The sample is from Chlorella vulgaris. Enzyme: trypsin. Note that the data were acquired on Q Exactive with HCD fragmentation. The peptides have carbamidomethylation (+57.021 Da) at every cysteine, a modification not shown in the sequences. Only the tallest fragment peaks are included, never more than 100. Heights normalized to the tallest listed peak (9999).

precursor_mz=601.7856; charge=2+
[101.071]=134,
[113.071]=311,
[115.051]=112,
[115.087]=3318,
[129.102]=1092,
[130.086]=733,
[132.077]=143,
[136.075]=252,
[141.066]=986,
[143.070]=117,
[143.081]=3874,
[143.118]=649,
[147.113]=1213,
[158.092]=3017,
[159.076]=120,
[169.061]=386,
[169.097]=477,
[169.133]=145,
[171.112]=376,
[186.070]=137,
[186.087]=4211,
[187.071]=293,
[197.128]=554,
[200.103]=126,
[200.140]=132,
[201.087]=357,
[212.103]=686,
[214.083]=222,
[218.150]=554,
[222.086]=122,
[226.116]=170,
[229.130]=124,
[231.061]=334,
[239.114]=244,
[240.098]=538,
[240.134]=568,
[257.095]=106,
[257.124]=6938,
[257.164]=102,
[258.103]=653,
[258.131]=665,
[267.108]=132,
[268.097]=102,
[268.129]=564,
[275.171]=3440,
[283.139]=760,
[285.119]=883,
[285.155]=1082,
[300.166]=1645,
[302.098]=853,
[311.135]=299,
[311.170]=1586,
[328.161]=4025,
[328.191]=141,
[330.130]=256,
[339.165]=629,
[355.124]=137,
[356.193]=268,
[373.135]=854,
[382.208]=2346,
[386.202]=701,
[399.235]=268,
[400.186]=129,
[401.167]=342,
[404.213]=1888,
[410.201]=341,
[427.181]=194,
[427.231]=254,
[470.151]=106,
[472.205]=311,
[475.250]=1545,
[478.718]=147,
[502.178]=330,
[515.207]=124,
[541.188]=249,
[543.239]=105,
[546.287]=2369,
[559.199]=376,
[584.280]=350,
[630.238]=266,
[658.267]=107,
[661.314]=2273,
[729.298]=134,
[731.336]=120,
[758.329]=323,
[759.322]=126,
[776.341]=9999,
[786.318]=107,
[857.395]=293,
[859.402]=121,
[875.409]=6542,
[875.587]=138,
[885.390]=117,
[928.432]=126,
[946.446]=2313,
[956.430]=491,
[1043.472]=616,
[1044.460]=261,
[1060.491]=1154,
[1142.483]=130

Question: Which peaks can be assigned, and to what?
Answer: {"y1": 147.113, "y2": 218.150, "y3": 275.171, "y4": 404.213, "y5": 475.250, "y6": 546.287, "y7": 661.314, "y8": 776.341, "y9": 875.409, "y10": 946.446, "y11": 1060.491, "b2": 143.081, "b3": 257.124, "b4": 328.161, "b5": 427.231, "y1-H2O": 129.102, "y1-NH3": 130.086, "y2-H2O": 200.140, "y4-H2O": 386.202, "y8-H2O": 758.329, "y8-NH3": 759.322, "y9-H2O": 857.395, "y10-H2O": 928.432, "b3-H2O": 239.114, "b3-NH3": 240.098, "b4-NH3": 311.135, "b5-NH3": 410.201, "a2": 115.087, "a3": 229.130, "a4": 300.166, "a5": 399.235, "int. AV-CO": 143.118, "int. AN-CO": 158.092, "int. DA-CO": 159.076, "int. AV": 171.112, "int. AN": 186.087, "int. DA": 187.071, "int. AE": 201.087, "int. DD": 231.061, "int. NAV": 285.155, "int. DDA": 302.098, "int. VDD": 330.130, "int. ANAV": 356.193, "int. DDAA": 373.135, "int. AVDD": 401.167}

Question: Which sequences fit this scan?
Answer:
  AANAVDDAAEGAK (high, 99%)

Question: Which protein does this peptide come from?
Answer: Uncharacterized protein (D9Q98_001403, A0A9D4U1S6), residues 109 to 121.

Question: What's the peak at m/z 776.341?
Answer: The ion at m/z 776.341 is y8, corresponding to the last 8 residues (DDAAEGAK), charge 1+.

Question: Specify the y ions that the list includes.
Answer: y1, y2, y3, y4, y5, y6, y7, y8, y9, y10 and y11.

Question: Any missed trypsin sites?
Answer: None present.